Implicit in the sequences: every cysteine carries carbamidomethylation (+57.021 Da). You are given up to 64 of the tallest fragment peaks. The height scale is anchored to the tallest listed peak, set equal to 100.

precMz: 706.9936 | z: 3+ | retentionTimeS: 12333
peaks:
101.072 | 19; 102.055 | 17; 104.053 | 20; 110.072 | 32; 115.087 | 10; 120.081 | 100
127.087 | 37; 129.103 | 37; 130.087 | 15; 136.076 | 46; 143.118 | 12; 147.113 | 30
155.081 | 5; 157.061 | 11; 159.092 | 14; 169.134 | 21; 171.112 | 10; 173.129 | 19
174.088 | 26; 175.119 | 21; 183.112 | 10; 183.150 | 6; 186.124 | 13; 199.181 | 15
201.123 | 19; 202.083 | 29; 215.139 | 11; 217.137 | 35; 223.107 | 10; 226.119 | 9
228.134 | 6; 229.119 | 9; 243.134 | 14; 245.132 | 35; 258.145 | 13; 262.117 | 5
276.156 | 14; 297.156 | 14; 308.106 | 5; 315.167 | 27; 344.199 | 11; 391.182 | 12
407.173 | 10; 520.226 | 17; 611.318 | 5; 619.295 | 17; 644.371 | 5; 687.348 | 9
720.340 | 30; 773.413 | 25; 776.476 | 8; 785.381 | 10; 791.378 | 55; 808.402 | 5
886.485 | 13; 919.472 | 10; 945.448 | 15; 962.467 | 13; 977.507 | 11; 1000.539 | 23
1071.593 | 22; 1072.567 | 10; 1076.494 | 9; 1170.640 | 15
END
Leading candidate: NSLESYAFNMK[Carbamyl]ATVEDEK
Chance of being right: 95%
Next best: -
Chemical formula: C90H139N23O34S | Monoisotopic mass: 2117.9575 Da | Share of listed intensity explained: 54% | Protein's organism: Homo sapiens
Fragment ions: 102.06 = imm. E, 104.05 = imm. M, 120.08 = imm. F, 129.10 = y1-H2O, 130.09 = y1-NH3, 136.08 = imm. Y, 147.11 = y1, 173.13 = int. SL-CO, 174.09 = a2, 183.11 = int. SL-H2O, 201.12 = int. SL, 202.08 = b2, 215.14 = int. LE-CO, 229.12 = int. VE, 243.13 = int. LE, 258.15 = y2-H2O, 262.12 = int. FN, 276.16 = y2, 297.16 = b3-H2O, 315.17 = b3, 391.18 = y3, 520.23 = y4, 619.30 = y5, 720.34 = y6, 791.38 = y7, 945.45 = y8-NH3, 1076.49 = y9-NH3

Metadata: The analysed material came from Homo sapiens. Recorded for this sample: material: cell line; strain: TOV112D. Cleaved with trypsin. Which fragmentation method? HCD.